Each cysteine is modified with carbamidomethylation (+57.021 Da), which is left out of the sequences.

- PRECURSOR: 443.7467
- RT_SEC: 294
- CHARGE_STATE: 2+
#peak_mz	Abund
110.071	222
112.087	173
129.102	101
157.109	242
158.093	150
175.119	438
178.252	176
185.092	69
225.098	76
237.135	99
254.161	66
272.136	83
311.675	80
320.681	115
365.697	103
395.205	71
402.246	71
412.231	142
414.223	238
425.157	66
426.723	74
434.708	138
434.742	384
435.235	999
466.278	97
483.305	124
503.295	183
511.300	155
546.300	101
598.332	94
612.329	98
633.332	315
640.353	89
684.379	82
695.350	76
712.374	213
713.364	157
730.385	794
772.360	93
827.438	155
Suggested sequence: unassigned
Precursor neutral mass: 885.479 Da

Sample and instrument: Organism: Homo sapiens. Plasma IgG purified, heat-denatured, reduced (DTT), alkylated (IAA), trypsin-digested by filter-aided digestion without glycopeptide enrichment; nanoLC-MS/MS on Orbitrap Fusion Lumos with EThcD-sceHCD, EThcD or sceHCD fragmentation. Recorded for this sample: material: blood plasma IgG; clinical group: healthy control. Proteins were proteolysed with trypsin. The peptide ions were fragmented by HCD; the mass spectrometer was Orbitrap Fusion Lumos.